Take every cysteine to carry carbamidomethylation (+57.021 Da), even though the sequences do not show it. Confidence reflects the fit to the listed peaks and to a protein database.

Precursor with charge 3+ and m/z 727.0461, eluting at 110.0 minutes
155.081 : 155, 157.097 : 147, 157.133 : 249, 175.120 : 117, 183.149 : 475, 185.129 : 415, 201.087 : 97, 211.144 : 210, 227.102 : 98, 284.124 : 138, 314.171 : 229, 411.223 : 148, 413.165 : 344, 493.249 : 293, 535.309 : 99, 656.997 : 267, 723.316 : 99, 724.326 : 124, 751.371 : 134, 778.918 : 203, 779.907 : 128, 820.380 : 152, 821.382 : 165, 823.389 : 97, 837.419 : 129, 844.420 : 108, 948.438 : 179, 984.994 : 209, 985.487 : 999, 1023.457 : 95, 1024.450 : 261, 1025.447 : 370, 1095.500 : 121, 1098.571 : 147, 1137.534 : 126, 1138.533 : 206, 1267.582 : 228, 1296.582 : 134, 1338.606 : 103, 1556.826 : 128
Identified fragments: y8 at 985.487, a2 at 183.149, int PGEE at 413.165, y8^2 at 493.249, y17^3 at 656.997, b2 at 211.144, y17^2 at 984.994, y13^2 at 778.918, y9 at 1098.571, int PGE at 284.124, y6 at 751.371, y13 at 1556.826, y1 at 175.120
Best hit: PLPGEEPLFTIPHTQEAFR
Certainty: 90%
Close rivals: none close
PTMs: none
Calculated monoisotopic mass: 2178.1110 Da
Error: +2.5 ppm
Intensity explained: 45%
Source protein: Tyrosine-protein kinase BAZ1B (Baz1b, Q9Z277)
Residues: 15-33
Species: Mus musculus

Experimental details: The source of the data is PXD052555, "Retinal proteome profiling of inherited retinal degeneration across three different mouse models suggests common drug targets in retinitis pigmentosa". Source species: Mus musculus. Retinal proteomes of inherited retinal degeneration mouse models were compared with age- and sex-matched wild-type mice to find shared disease pathways and possible drug targets in retinitis pigmentosa. This set holds the rd10 cohort reared in darkness to postnatal day 28, then moved to cyclic light and sampled at postnatal day 38, with 6 rd10 and 6 wild-type retinas analysed by data-dependent acquisition. Recorded for this sample: material: retina; genotype: wild type; health: healthy; time: postnatal day 38; setting: dark rearing to postnatal day 28, then cyclic light rearing for 9 days; sex: male. The peptides result from digestion with trypsin. Measured on Q Exactive (HCD).